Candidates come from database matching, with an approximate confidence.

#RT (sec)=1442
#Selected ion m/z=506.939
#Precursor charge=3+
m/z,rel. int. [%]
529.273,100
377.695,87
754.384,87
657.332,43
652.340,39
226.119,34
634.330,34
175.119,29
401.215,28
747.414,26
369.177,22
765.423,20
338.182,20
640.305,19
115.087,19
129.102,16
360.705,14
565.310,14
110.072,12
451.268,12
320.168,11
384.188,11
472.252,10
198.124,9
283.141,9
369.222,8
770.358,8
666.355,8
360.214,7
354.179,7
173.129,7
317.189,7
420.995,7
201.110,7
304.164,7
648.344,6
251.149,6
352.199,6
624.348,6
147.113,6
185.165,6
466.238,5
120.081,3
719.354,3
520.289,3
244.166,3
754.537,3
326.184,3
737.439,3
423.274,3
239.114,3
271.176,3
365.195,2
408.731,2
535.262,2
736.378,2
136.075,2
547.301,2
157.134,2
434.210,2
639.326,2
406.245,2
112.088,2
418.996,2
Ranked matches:
1. VTHLNSLPQGAPER | 99%
Elemental formula: C65H107N21O21
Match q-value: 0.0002
Protein: Succinate dehydrogenase iron-sulfur protein (sdhB, Q0RE26)
Location: 182-195
Order taken from the database: V1-H3
Assigned peaks: 175.119 = y1; 304.164 = y2; 401.215 = y3; 201.110 = y3++; 472.252 = y4; 529.273 = y5; 657.332 = y6; 754.384 = y7; 377.695 = y7++; 338.182 = b3; 451.268 = b4; 565.310 = b5; 652.340 = b6; 765.423 = b7; 384.188 = y3-NH3; 639.326 = y6-H2O; 640.305 = y6-NH3; 736.378 = y7-H2O; 369.177 = y7-NH3++; 320.168 = b3-H2O; 547.301 = b5-H2O; 634.330 = b6-H2O; 747.414 = b7-H2O; 173.129 = a2; 423.274 = a4; 624.348 = a6; 198.124 = int PQ-CO; 226.119 = int PQ; 239.114 = int TH; 251.149 = int HL; 283.141 = int PQG; 352.199 = int THL; 354.179 = int PQGA; 365.195 = int HLN; 466.238 = int THLN; 110.072 = immonium H; 112.088 = immonium R-NH3

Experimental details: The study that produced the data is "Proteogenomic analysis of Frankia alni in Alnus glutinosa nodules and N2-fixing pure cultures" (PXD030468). The origin of the sample is Frankia alni. Proteogenomic comparison of the nitrogen-fixing actinobacterium Frankia alni in symbiosis (Alnus glutinosa root nodules, 21 days after inoculation) with nitrogen-replete pure cultures grown on propionate and ammonium. Proteins were quantified by spectral counting to find those more or less abundant in nodules. Conditions of this sample: strain: ACN14a. Digestion of the proteins employed trypsin. The mass spectrometer used for acquisition was Q Exactive HF.